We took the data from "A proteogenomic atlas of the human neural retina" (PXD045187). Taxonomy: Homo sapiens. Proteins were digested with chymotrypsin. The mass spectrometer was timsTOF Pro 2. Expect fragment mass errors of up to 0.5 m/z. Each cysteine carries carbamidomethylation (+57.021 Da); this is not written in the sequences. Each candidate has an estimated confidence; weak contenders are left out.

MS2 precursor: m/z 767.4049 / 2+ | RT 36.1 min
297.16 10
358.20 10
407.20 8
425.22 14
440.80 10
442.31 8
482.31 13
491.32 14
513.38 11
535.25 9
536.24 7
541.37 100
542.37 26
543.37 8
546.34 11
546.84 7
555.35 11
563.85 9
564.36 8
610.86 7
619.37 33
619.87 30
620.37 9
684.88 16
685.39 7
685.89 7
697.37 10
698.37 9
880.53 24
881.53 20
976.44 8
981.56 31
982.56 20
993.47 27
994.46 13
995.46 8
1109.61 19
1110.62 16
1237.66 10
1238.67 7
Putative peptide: RALTVPELTQQMF
Match confidence: 0.99
Elemental formula: C68H112N18O20S; Calculated monoisotopic mass: 1532.8021 Da; Error: -4.5 ppm; Explained intensity: 71%; Bonds covered: 7 of 12; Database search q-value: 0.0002; Neutral mass: 1532.795 Da; Order taken from the database: R1-T4, P6-L8
Matched peaks: b5 = 541.37, b11²⁺ = 619.37, b9 = 981.56, y8 = 993.47, b5 iso1 = 542.37, b8 = 880.53, b9 iso1 = 982.56, b10 = 1109.61, b12²⁺ = 684.88, b10 iso1 = 1110.62, b9²⁺ = 491.32, y3 or b4-NH3 = 425.22, y8 iso1 = 994.46, a5 = 513.38, b10²⁺ = 555.35, y2 = 297.16, b11 = 1237.66, b8²⁺ = 440.80, y4-H2O = 535.25, b4 = 442.31, y8-NH3 = 976.44, y3-H2O = 407.20, b11 iso1 = 1238.67